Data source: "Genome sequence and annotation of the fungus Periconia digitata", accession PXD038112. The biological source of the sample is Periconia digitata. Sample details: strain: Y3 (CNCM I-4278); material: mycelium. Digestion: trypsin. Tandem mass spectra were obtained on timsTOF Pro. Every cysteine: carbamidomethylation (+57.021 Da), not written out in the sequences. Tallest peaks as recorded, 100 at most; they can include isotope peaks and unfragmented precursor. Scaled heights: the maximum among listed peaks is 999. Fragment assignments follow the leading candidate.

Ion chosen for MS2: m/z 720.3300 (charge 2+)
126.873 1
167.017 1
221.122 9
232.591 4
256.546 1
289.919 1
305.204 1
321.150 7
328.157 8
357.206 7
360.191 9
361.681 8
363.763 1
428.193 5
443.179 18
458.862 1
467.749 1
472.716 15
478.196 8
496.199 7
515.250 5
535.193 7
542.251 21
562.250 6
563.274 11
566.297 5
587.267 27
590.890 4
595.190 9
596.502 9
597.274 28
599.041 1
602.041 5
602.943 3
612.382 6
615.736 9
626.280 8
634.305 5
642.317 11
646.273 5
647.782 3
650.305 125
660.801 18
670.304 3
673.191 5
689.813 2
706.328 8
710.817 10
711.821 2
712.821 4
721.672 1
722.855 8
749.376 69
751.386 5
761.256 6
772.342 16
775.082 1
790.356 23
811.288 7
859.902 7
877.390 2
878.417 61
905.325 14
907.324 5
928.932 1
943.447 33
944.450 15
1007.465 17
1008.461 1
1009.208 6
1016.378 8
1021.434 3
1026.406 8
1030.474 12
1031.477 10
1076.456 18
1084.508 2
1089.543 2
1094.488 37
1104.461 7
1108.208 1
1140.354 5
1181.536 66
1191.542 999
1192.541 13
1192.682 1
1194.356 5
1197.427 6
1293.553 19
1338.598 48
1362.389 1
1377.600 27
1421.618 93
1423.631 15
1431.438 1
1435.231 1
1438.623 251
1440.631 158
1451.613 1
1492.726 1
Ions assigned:
mz,ion
563.274,y5
650.305,y6
749.376,y7
878.417,y8
1007.465,y9
1094.488,y10
1191.542,y11
1338.598,y12
562.250,b5
790.356,b7
877.390,b8
587.267,y11-H2O++
660.801,y12-H2O++
772.342,b7-H2O
1008.461,y9 M+1
1192.541,y11 M+1
Best hit: TFPSEEVSSTEAR [high]
Elemental formula: C60H94N16O25; Calculated mass: 1438.6576 Da; Error: -8.4 ppm; Matched intensity: 57%; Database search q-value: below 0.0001; Protein match: Eukaryotic translation initiation factor 3 subunit M (PDIGIT_LOCUS14988, A0A9W4UWS2); Taxon: Periconia digitata; Order not fixed by the main ion series: S9-R13
Looks chimeric with: SGYTSPLSGSDPDR (2+, m/z 719.82): b5 496.199, y6 646.273, y9 943.447, y10 1030.474